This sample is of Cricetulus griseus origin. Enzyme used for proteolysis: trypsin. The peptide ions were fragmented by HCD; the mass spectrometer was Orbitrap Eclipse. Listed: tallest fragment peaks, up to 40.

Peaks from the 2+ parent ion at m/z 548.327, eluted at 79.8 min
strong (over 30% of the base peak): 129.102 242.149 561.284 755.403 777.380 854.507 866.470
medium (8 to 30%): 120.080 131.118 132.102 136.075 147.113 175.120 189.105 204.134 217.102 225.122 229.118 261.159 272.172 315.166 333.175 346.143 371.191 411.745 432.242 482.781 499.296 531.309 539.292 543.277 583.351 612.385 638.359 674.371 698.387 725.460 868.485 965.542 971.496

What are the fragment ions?
m/z 175.12: y1+ +R
m/z 272.17: y2+ +P
m/z 499.30: y4+ +NL
m/z 612.39: y5+ +L
m/z 725.46: y6+ +L
m/z 854.51: y7+ +E
m/z 242.15: b2+ +IQ
m/z 371.19: b3+ +E
m/z 965.54: y8-NH3+
m/z 482.78: y8-H2O++
m/z 225.12: b2-NH3+

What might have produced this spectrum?
IQELLNLPR (very strong)

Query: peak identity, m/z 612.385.
That's y5+ at m/z 612.385, in other words the last 5 residues (LNLPR), charge 1+.

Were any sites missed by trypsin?
Count: 0.

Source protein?
Protein O-glucosyltransferase 1 (H671_4g13180, A0A061I158), residues 426 to 434; number of other genes with the same peptide: 1.

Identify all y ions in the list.
y1, y2, y4, y5, y6 and y7.